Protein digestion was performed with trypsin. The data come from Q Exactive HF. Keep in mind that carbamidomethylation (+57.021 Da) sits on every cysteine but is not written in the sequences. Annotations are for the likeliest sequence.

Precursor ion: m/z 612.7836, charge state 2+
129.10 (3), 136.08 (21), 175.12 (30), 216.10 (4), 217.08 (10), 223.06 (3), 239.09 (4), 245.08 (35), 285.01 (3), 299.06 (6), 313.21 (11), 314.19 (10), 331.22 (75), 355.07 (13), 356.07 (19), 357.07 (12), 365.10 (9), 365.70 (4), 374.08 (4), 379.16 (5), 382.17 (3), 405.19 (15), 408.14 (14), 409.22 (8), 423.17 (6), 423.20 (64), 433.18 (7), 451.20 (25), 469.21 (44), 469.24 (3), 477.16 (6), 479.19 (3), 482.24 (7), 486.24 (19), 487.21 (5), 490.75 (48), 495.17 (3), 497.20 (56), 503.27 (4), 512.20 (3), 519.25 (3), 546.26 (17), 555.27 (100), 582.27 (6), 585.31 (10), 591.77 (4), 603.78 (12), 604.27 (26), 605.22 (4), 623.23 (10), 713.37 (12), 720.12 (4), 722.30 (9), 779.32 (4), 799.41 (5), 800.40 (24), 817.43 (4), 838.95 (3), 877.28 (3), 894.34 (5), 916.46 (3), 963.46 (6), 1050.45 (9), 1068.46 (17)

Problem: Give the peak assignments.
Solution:
mz,ion
175.12,y1+
331.22,y2+
503.27,y4+
365.70,y6++
817.43,y7+
409.22,y7++
490.75,y8++
555.27,y9++
245.08,b2+
408.14,b3+
495.17,b4+
623.23,b5+
722.30,b6+
779.32,b7+
894.34,b8+
1050.45,b9+
313.21,y2-H2O+
314.19,y2-NH3+
486.24,y4-NH3+
585.31,y5-NH3+
713.37,y6-NH3+
799.41,y7-H2O+
800.40,y7-NH3+
963.46,y8-NH3+
482.24,y8-NH3++
546.26,y9-H2O++
477.16,b4-H2O+
605.22,b5-H2O+
217.08,a2+
603.78,precursor-H2O++
604.27,precursor-NH3++
216.10,int(SQ)
379.16,int(YSQ)
136.08,Imm-Y

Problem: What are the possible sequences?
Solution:
1. DEYSQVGDRR - confident